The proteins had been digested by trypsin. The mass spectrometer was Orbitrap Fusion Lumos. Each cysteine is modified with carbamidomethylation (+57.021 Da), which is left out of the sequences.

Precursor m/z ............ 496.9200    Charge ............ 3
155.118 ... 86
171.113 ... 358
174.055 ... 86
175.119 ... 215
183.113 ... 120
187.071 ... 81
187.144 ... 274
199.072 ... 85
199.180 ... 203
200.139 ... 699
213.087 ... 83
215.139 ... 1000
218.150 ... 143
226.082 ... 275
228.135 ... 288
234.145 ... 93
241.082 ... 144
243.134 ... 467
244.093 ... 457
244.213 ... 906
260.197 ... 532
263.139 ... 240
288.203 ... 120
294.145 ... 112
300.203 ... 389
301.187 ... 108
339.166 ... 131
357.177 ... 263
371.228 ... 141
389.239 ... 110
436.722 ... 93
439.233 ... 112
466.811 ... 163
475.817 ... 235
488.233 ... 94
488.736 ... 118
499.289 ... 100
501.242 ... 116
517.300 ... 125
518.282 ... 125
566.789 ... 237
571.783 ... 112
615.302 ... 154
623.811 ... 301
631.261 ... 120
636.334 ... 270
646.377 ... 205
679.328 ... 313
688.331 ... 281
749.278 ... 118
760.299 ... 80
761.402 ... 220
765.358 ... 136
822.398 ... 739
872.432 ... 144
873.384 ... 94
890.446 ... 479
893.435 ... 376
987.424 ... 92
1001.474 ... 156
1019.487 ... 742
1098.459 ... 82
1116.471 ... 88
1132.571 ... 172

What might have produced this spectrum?
IENLEEDKEELK (0.99)

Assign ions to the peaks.
215.139: a2, 1019.487: y8, 200.139: internal-NL-CO, 260.197: y2, 890.446: y7, 243.134: b2, 244.093: internal-EN, 679.328: y11-H2O 2+, 623.811: y10 2+, 228.135: internal-NL, 688.331: y11 2+, 226.082: internal-EN-H2O, 357.177: b3, 566.789: y9 2+, 761.402: y6, 646.377: y5, 1132.571: y9, 1001.474: y8-H2O, 615.302: y10-NH3 2+, 872.432: y7-H2O, 371.228: y3-H2O, 339.166: b3-H2O, 518.282: y4, 501.242: y8-H2O 2+, 389.239: y3, 436.722: y7-H2O 2+

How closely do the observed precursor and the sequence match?
The calculated m/z is 496.9191, so the error is +1.8 ppm.

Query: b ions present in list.
b2 and b3.